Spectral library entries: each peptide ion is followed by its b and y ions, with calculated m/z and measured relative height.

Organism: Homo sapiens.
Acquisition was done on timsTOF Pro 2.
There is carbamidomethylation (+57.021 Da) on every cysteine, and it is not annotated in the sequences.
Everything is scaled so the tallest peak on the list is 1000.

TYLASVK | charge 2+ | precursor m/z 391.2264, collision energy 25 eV
- 246.181 | 133 y2
- 265.118 | 391 b2
- 333.213 | 357 y3
- 378.202 | 125 b3
- 404.250 | 801 y4
- 517.334 | 1000 y5
- 536.271 | 139 b5
- 680.398 | 839 y6

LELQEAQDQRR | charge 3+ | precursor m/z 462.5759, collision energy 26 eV
- 243.134 | 24 b2
- 356.218 | 50 b3
- 387.204 | 74 y6++
- 451.726 | 124 y7++
- 459.279 | 45 y3
- 515.755 | 70 y8++
- 572.297 | 1000 y9++
- 574.306 | 68 y4
- 606.304 | 57 b10++
- 636.818 | 385 y10++
- 773.401 | 47 y6
- 902.444 | 36 y7

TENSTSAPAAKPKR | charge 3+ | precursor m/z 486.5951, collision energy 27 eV
- 231.098 | 157 b2
- 300.203 | 68 y5++
- 335.722 | 53 y6++
- 345.140 | 54 b3
- 384.248 | 441 y7++
- 400.267 | 219 y3
- 419.767 | 146 y8++
- 432.173 | 91 b4
- 463.283 | 283 y9++
- 513.806 | 309 y10++
- 528.362 | 89 y4
- 533.220 | 23 b5
- 557.322 | 398 y11++
- 599.399 | 141 y5
- 614.344 | 1000 y12++
- 670.436 | 193 y6
- 678.865 | 62 y13++
- 691.289 | 26 b7
- 767.489 | 980 y7
- 838.526 | 117 y8
- 925.558 | 97 y9
- 1026.605 | 114 y10
- 1058.511 | 77 b11
- 1113.637 | 58 y11

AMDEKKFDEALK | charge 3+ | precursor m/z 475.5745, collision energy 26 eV
- 318.112 | 172 b3
- 331.234 | 186 y3
- 352.176 | 206 b6++
- 425.710 | 97 b7++
- 425.737 | 312 y7++
- 447.154 | 90 b4
- 460.277 | 269 y4
- 483.223 | 305 b8++
- 489.785 | 269 y8++
- 547.745 | 242 b9++
- 554.306 | 538 y9++
- 575.249 | 99 b5
- 575.304 | 303 y5
- 583.263 | 85 b10++
- 611.819 | 1000 y10++
- 639.805 | 133 b11++
- 677.340 | 850 y11++
- 703.344 | 155 b6
- 722.372 | 257 y6
- 850.467 | 414 y7
- 965.440 | 143 b8
- 978.562 | 223 y8
- 1094.482 | 80 b9
- 1107.604 | 92 y9
- 1165.519 | 85 b10

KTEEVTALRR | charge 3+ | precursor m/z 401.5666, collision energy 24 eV
- 331.220 | 34 y2
- 358.232 | 336 y6++
- 359.193 | 38 b3
- 422.754 | 99 y7++
- 444.304 | 35 y3
- 487.275 | 372 y8++
- 488.235 | 144 b4
- 514.790 | 110 b9++
- 515.341 | 31 y4
- 537.799 | 1000 y9++
- 587.304 | 59 b5
- 616.389 | 128 y5
- 688.351 | 40 b6
- 715.457 | 98 y6
- 844.500 | 30 y7